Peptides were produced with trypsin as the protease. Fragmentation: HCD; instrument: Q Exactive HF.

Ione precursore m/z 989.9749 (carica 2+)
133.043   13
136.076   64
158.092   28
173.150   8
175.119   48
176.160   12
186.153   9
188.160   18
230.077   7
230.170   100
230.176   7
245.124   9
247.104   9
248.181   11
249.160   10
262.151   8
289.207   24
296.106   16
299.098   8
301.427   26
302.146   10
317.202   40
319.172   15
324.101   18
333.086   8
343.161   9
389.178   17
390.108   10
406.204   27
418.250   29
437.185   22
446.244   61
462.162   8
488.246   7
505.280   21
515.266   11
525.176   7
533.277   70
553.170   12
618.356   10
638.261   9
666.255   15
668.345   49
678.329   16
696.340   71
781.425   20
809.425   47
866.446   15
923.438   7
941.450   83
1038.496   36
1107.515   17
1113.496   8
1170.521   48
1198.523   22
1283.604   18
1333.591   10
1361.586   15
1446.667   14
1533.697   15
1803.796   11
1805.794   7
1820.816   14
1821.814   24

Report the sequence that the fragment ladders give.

The uncharged mass of the precursor at m/z 989.9749 (2+) is 1977.935 Da.

Stepping through the y ions from the C-terminus, beginning from water plus a proton (19.018):
y1 175.119: +156.101 = R
y2 262.151: +87.032 = S
y3 319.172: +57.021 = G
y4 406.204: +87.032 = S
y6 618.356: +212.152 = a gap that could be L/I + V
y7 781.425: +163.069 = Y
y8 941.450: +160.025 = C(+57.02)
y10 1113.496: +172.046 = a gap that could be D + G
y11 1170.521: +57.025 = G
y12 1283.604: +113.083 = L/I
y13 1446.667: +163.063 = Y
y14 1533.697: +87.030 = S
Remaining mass between the last y ion and MH+: 445.25 = a gap that could be D + T, or E + S, after taking off the terminal +229.16

Here is the b series, read from the N-terminus and starting from a proton (1.007):
b1 317.202: +316.195 = S with the terminal +229.16
b2 446.244: +129.042 = E
b3 533.277: +87.033 = S
b4 696.340: +163.063 = Y
b5 809.425: +113.085 = L/I
b6 866.446: +57.021 = G
b8 1038.496: +172.050 = a gap that could be D + G
b9 1198.523: +160.027 = C(+57.02)
b10 1361.586: +163.063 = Y

Combined: [+229.1629]-SESYLG[gap 172.050]C[+57.0215]Y[gap 212.152]SGSR. These steps give only the mass of each gap. L = Leu or Ile.

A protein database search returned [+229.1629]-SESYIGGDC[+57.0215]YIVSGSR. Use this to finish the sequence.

172.050 Da is GD, whose residues add up to 172.048.
212.152 Da is IV, whose residues add up to 212.152.
The peptide's calculated mass is 1977.930 Da.

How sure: confident
Fragment ions: y1 175.12 | y2 262.15 | y3 319.17 | y4 406.20 | y6 618.36 | y7 781.43 | y8 941.45 | y10 1113.50 | y11 1170.52 | y12 1283.60 | y13 1446.67 | y14 1533.70 | b1 317.20 | b2 446.24 | b3 533.28 | b4 696.34 | b5 809.43 | b6 866.45 | b8 1038.50 | b9 1198.52 | b10 1361.59 | y1-NH3 158.09 | y2-NH3 245.12 | y3-NH3 302.15 | y4-NH3 389.18 | y5-NH3 488.25 | y8-H2O 923.44 | b3-H2O 515.27 | b4-H2O 678.33 | a1 289.21 | a2 418.25 | a4 668.35 | a10 1333.59 | internal GGD 230.08 | internal C[+57.0215]Y-CO 296.11 | internal C[+57.0215]Y 324.10 | internal GDC[+57.0215] 333.09 | internal IGGD 343.16 | internal GGDC[+57.0215] 390.11 | internal C[+57.0215]YI 437.19 | C(cam) immonium 133.04 | Y immonium 136.08 | tag ion 230.17